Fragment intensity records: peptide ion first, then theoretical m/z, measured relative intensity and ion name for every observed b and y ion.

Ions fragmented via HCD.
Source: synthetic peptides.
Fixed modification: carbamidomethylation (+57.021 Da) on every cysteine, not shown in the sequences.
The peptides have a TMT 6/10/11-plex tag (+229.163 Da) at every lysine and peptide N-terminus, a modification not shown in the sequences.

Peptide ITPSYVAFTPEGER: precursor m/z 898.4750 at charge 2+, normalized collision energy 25
MZ=175.12|INT=24 <y(1)>
MZ=343.25|INT=80 <b(1)>
MZ=361.18|INT=30 <y(3)>
MZ=444.30|INT=100 <b(2)>
MZ=587.28|INT=15 <y(5)>
MZ=628.39|INT=6 <b(4)>
MZ=688.33|INT=10 <y(6)>
MZ=727.35|INT=7 <y(13)(2+)>
MZ=791.45|INT=12 <b(5)>
MZ=835.39|INT=7 <y(7)>
MZ=890.52|INT=15 <b(6)>
MZ=906.43|INT=20 <y(8)>
MZ=961.56|INT=8 <b(7)>
MZ=1005.50|INT=5 <y(9)>
MZ=1108.62|INT=12 <b(8)>
MZ=1168.56|INT=4 <y(10)>
MZ=1209.67|INT=14 <b(9)>
MZ=1255.60|INT=3 <y(11)>
MZ=1352.65|INT=39 <y(12)>
MZ=1435.77|INT=7 <b(11)>
MZ=1453.70|INT=21 <y(13)>

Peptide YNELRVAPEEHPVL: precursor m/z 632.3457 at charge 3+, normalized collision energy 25
MZ=231.17|INT=2 <y(2)>
MZ=328.22|INT=46 <y(3)>
MZ=453.26|INT=2 <b(5)(2+)>
MZ=465.28|INT=2 <y(4)>
MZ=538.31|INT=2 <b(7)(2+)>
MZ=594.32|INT=5 <y(5)>
MZ=630.36|INT=20 <y(11)(2+)>
MZ=636.32|INT=15 <b(3)>
MZ=651.36|INT=16 <b(9)(2+)>
MZ=715.88|INT=28 <b(10)(2+)>
MZ=784.41|INT=100 <b(11)(2+)>
MZ=820.42|INT=1 <y(7)>

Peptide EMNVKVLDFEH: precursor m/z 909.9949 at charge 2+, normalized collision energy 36
MZ=156.08|INT=51 <y(1)>
MZ=285.12|INT=5 <y(2)>
MZ=359.21|INT=17 <b(1)>
MZ=432.19|INT=11 <y(3)>
MZ=490.25|INT=9 <b(2)>
MZ=530.81|INT=18 <b(5)(2+)>
MZ=547.21|INT=7 <y(4)>
MZ=580.35|INT=24 <b(6)(2+)>
MZ=604.30|INT=15 <b(3)>
MZ=636.89|INT=15 <b(7)(2+)>
MZ=660.30|INT=6 <y(5)>
MZ=694.40|INT=100 <b(8)(2+)>
MZ=703.36|INT=11 <b(4)>
MZ=767.94|INT=18 <b(9)(2+)>
MZ=832.46|INT=37 <b(10)(2+)>
MZ=1060.62|INT=12 <b(5)>
MZ=1116.63|INT=6 <y(7)>
MZ=1159.69|INT=7 <b(6)>
MZ=1272.78|INT=4 <b(7)>
MZ=1387.80|INT=12 <b(8)>